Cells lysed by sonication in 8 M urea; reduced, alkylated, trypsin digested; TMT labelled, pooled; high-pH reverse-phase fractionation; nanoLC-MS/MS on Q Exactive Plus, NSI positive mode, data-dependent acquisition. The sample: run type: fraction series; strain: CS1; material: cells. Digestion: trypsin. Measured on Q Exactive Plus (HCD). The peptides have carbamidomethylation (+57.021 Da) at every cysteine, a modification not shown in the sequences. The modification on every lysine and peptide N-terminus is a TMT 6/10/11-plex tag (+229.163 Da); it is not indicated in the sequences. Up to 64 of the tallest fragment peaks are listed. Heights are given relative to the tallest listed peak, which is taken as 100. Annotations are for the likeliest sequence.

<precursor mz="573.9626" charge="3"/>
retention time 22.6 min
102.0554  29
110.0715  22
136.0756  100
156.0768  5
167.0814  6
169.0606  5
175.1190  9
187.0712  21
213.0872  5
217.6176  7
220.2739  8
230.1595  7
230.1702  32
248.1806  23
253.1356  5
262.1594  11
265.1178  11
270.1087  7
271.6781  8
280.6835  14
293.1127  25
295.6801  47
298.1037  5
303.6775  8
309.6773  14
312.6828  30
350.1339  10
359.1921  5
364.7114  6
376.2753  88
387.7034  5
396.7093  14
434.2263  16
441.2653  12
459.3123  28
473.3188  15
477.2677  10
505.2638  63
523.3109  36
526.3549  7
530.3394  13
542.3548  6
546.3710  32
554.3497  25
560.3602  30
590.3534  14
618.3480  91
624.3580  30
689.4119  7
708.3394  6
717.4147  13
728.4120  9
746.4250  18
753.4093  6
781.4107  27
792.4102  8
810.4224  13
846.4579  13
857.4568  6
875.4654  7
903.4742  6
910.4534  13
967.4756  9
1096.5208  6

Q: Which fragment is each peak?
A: E immonium 102.0554; Y immonium 136.0756; internal-EG-H2O 169.0606; internal-EG 187.0712; y2-CH4SO++ 230.1595; intact tag 230.1702; y2++ 262.1594; internal-YE-CO 265.1178; y3-CH4SO++ 280.6835; internal-YE 293.1127; y3-H2O++ 303.6775; y3++ 312.6828; internal-YEG 350.1339; y1 376.2753; y5-H2O++ 396.7093; b2 434.2263; b3-CH4SO 441.2653; y2-CH4SO 459.3123; a3 477.2677; b3 505.2638; y2 523.3109; b4-CH4SO 554.3497; y3-CH4SO 560.3602; a4 590.3534; b4 618.3480; y3 624.3580; y10-H2O++ 708.3394; b5-CH4SO 717.4147; y5-CH4SO 746.4250; b5 781.4107; y5-H2O 792.4102; y5 810.4224; b6-CH4SO 846.4579; y6-CH4SO 875.4654; b7-CH4SO 903.4742; b6 910.4534; b7 967.4756; b8 1096.5208

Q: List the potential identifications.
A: GM(+15.99)AIYEGETM(+15.99)K, probability 0.99

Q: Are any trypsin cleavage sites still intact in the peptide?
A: None were missed.

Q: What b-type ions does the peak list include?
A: b2, b3, b4, b5, b6, b7 and b8.

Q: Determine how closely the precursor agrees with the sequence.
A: Theoretical m/z 573.9614; mass error +2.0 ppm.